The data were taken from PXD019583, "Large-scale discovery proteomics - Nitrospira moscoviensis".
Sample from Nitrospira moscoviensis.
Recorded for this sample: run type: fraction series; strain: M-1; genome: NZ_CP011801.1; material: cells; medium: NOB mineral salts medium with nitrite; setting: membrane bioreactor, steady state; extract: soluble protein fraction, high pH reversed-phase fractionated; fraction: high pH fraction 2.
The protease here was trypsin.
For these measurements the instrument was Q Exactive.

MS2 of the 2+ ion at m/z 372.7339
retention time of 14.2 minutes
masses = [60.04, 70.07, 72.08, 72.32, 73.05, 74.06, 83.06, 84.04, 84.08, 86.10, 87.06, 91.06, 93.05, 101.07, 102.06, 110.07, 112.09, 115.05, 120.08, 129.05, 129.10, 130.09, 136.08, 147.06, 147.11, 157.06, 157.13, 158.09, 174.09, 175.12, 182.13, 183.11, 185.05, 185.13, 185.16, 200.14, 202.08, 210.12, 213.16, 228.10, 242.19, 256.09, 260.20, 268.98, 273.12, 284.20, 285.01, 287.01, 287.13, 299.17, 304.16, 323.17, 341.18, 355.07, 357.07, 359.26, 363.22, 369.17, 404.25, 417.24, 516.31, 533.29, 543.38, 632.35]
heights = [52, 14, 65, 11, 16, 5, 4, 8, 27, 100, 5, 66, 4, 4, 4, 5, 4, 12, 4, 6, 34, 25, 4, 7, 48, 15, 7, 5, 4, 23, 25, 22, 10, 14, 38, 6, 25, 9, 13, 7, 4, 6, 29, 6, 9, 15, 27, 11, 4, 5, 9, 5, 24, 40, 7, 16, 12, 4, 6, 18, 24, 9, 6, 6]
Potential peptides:
1. SNAIVIK: near certain, 98%
PTMs: none | Elemental formula: C33H61N9O10 | Monoisotopic mass: 743.4541 Da | Precursor error: -1.2 ppm | Share of listed intensity explained: 46% | Cleavages seen: 5 of 6 | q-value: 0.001 | Neutral mass: 743.453 Da | Order taken from the database: S1-N2
Peaks accounted for:
86.10: immonium L/I
72.08: immonium V
60.04: a1
147.11: y1
129.10: y1-H2O
260.20: y2
84.08: immonium K-NH3
130.09: y1-NH3
202.08: b2
359.26: y3
284.20: int AIV
185.05: b2-NH3
273.12: b3
543.38: y5
256.09: b3-NH3
87.06: immonium N
299.17: int NAI
242.19: y2-H2O
369.17: b4-NH3
174.09: a2